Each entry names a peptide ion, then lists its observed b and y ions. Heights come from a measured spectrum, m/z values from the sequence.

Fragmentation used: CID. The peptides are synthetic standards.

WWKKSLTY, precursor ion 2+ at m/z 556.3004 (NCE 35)
* 182.081 -> 110 y1
* 283.129 -> 230 y2
* 315.182 -> 20 b4^2+
* 358.698 -> 20 b5^2+
* 370.221 -> 20 y6^2+
* 373.166 -> 240 b2
* 415.240 -> 20 b6^2+
* 463.261 -> 170 y7^2+
* 465.763 -> 250 b7^2+
* 483.245 -> 70 y4
* 501.261 -> 30 b3
* 611.340 -> 280 y5
* 629.356 -> 40 b4
* 716.388 -> 30 b5
* 739.435 -> 999 y6
* 829.472 -> 140 b6
* 925.514 -> 200 y7
* 930.520 -> 100 b7

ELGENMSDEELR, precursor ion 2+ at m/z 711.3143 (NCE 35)
* 243.134 -> 20 b2
* 288.203 -> 110 y2
* 417.246 -> 120 y3
* 429.198 -> 20 b4
* 497.219 -> 30 y8^2+
* 543.241 -> 20 b5
* 546.288 -> 150 y4
* 590.251 -> 110 y10^2+
* 646.793 -> 40 y11^2+
* 661.315 -> 300 y5
* 674.281 -> 60 b6
* 748.347 -> 999 y6
* 761.313 -> 10 b7
* 876.340 -> 30 b8
* 879.388 -> 390 y7
* 993.431 -> 500 y8
* 1005.383 -> 20 b9
* 1122.473 -> 30 y9
* 1134.426 -> 30 b10
* 1179.495 -> 230 y10
* 1247.510 -> 20 b11

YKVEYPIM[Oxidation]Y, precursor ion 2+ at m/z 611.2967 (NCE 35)
* 182.081 -> 60 y1
* 292.166 -> 80 b2
* 329.117 -> 160 y2
* 342.174 -> 10 b5^2+
* 391.234 -> 40 b3
* 442.201 -> 20 y3
* 447.242 -> 20 b7^2+
* 520.277 -> 979 b4
* 529.765 -> 50 y8^2+
* 539.253 -> 999 y4
* 683.340 -> 879 b5
* 702.317 -> 340 y5
* 780.393 -> 20 b6
* 831.359 -> 20 y6
* 893.477 -> 250 b7
* 930.428 -> 100 y7
* 1040.512 -> 270 b8
* 1058.523 -> 10 y8

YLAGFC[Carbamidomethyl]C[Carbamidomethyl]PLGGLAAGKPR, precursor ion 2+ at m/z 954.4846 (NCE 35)
* 272.172 -> 40 y2
* 277.155 -> 20 b2
* 400.267 -> 40 y3
* 405.213 -> 10 b4
* 457.288 -> 150 y4
* 518.817 -> 30 y11^2+
* 528.325 -> 170 y5
* 552.282 -> 50 b5
* 599.362 -> 260 y6
* 678.847 -> 100 y13^2+
* 712.446 -> 150 y7
* 752.382 -> 170 y14^2+
* 769.468 -> 170 y8
* 780.892 -> 400 y15^2+
* 816.411 -> 849 y16^2+
* 818.902 -> 40 b16^2+
* 826.489 -> 450 y9
* 867.429 -> 30 b17^2+
* 872.343 -> 180 b7
* 939.573 -> 140 y10
* 969.396 -> 20 b8
* 1036.626 -> 999 y11
* 1082.480 -> 80 b9
* 1139.501 -> 70 b10
* 1196.657 -> 450 y12
* 1309.607 -> 80 b12
* 1356.688 -> 470 y13
* 1380.644 -> 70 b13
* 1451.681 -> 70 b14
* 1503.756 -> 50 y14
* 1508.703 -> 30 b15
* 1560.777 -> 80 y15
* 1631.814 -> 80 y16
* 1636.797 -> 90 b16
* 1733.850 -> 20 b17

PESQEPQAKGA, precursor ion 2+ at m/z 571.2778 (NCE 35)
* 227.103 -> 290 b2
* 275.171 -> 200 y3
* 286.164 -> 20 y6^2+
* 314.135 -> 160 b3
* 346.208 -> 240 y4
* 414.714 -> 30 y8^2+
* 442.193 -> 210 b4
* 458.230 -> 30 y9^2+
* 474.267 -> 60 y5
* 498.243 -> 100 b9^2+
* 522.751 -> 130 y10^2+
* 526.754 -> 330 b10^2+
* 668.289 -> 90 b6
* 700.362 -> 200 y7
* 796.347 -> 270 b7
* 828.421 -> 90 y8
* 867.384 -> 589 b8
* 915.453 -> 999 y9
* 995.479 -> 100 b9
* 1044.496 -> 110 y10

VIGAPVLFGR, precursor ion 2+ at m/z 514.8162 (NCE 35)
* 175.119 -> 20 y1
* 213.160 -> 200 b2
* 232.140 -> 30 y2
* 270.181 -> 150 b3
* 296.184 -> 30 y5^2+
* 341.218 -> 400 b4
* 344.711 -> 50 y6^2+
* 379.209 -> 100 y3
* 380.229 -> 60 y7^2+
* 408.740 -> 80 y8^2+
* 438.271 -> 40 b5
* 465.282 -> 190 y9^2+
* 492.293 -> 350 y4
* 537.340 -> 30 b6
* 650.424 -> 40 b7
* 688.414 -> 999 y6
* 759.451 -> 50 y7
* 797.492 -> 80 b8
* 816.473 -> 959 y8
* 929.557 -> 10 y9

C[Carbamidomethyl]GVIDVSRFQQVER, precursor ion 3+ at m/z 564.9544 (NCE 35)
* 218.059 -> 70 b2
* 317.128 -> 460 b3
* 403.230 -> 20 y3
* 430.212 -> 50 b4
* 444.224 -> 10 b8^2+
* 481.762 -> 60 y7^2+
* 525.278 -> 200 y8^2+
* 531.289 -> 30 y4
* 545.239 -> 50 b5
* 574.812 -> 210 y9^2+
* 632.326 -> 470 y10^2+
* 644.307 -> 20 b6
* 659.347 -> 20 y5
* 688.868 -> 999 y11^2+
* 738.402 -> 390 y12^2+
* 759.872 -> 10 b13^2+
* 766.913 -> 150 y13^2+
* 806.416 -> 20 y6

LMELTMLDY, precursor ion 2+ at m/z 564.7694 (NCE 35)
* 182.081 -> 539 y1
* 245.132 -> 50 b2
* 297.108 -> 170 y2
* 374.174 -> 50 b3
* 410.192 -> 280 y3
* 487.258 -> 290 b4
* 541.233 -> 719 y4
* 588.306 -> 450 b5
* 642.280 -> 210 y5
* 719.347 -> 270 b6
* 755.364 -> 100 y6
* 832.431 -> 280 b7
* 947.458 -> 999 b8

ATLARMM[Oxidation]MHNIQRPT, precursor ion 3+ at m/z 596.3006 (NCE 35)
* 217.118 -> 100 y2
* 364.706 -> 67 y6^2+
* 373.219 -> 100 y3
* 396.199 -> 67 b7^2+
* 433.236 -> 266 y7^2+
* 498.756 -> 366 y8^2+
* 501.278 -> 466 y4
* 513.314 -> 67 b5
* 530.248 -> 500 b9^2+
* 572.273 -> 133 y9^2+
* 587.270 -> 699 b10^2+
* 614.362 -> 633 y5
* 637.794 -> 67 y10^2+
* 643.812 -> 133 b11^2+
* 644.355 -> 166 b6
* 707.841 -> 133 b12^2+
* 715.844 -> 67 y11^2+
* 728.405 -> 999 y6
* 751.363 -> 366 y12^2+
* 785.892 -> 233 b13^2+
* 791.390 -> 133 b7
* 807.905 -> 666 y13^2+
* 834.418 -> 33 b14^2+
* 858.429 -> 233 y14^2+
* 865.464 -> 133 y7
* 922.431 -> 233 b8

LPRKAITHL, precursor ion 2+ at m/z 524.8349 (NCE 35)
* 269.161 -> 100 y2
* 367.245 -> 20 b3
* 370.208 -> 70 y3
* 419.767 -> 20 y7^2+
* 459.288 -> 889 b8^2+
* 468.293 -> 999 y8^2+
* 483.293 -> 30 y4
* 495.340 -> 20 b4
* 566.377 -> 30 b5
* 679.461 -> 120 b6
* 682.425 -> 30 y6
* 780.509 -> 100 b7

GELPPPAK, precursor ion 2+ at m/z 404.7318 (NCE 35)
* 187.071 -> 190 b2
* 255.158 -> 40 y5^2+
* 300.155 -> 529 b3
* 311.700 -> 320 y6^2+
* 376.221 -> 20 y7^2+
* 397.208 -> 20 b4
* 412.255 -> 30 y4
* 509.308 -> 999 y5
* 622.392 -> 270 y6

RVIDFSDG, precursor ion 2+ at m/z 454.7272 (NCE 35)
* 191.066 -> 240 y2
* 256.177 -> 30 b2
* 278.098 -> 150 y3
* 316.182 -> 110 b5^2+
* 359.698 -> 130 b6^2+
* 369.261 -> 250 b3
* 417.211 -> 999 b7^2+
* 425.167 -> 80 y4
* 484.288 -> 190 b4
* 540.194 -> 110 y5
* 631.356 -> 440 b5
* 653.278 -> 20 y6
* 718.388 -> 569 b6
* 833.415 -> 50 b7